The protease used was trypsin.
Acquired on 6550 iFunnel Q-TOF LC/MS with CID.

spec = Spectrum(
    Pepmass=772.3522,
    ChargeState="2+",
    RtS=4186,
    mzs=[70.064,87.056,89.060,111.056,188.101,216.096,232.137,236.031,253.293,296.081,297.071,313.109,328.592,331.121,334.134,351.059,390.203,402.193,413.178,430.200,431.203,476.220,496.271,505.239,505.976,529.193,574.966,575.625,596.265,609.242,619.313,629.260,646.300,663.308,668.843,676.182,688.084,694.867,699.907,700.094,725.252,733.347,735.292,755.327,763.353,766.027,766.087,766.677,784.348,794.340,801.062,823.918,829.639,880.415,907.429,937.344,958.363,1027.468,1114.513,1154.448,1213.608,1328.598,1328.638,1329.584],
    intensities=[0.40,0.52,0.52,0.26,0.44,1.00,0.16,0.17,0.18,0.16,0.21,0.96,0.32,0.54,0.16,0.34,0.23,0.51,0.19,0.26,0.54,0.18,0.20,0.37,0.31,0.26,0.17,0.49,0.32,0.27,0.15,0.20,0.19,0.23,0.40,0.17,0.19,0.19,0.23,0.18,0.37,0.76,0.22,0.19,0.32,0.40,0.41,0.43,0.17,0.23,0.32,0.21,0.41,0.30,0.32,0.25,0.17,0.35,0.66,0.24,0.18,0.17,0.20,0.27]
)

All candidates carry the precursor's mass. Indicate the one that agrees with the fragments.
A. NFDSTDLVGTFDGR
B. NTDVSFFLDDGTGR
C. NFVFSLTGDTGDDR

B, peptide NTDVSFFLDDGTGR.

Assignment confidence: 99%
Fragment annotation: a1 = 87.056 | a2 = 188.101 | b2 = 216.096 | y2 = 232.137 | b3-H2O = 313.109 | b3 = 331.121 | y4 = 390.203 | a4 = 402.193 | b4 = 430.200 | y5 = 505.239 | y7 = 733.347 | parent-H2O²⁺ = 763.353 | b7-NH3 = 794.340 | y8 = 880.415 | b8-NH3 = 907.429 | y9 = 1027.468 | y10 = 1114.513 | y11 = 1213.608 | y12 = 1328.598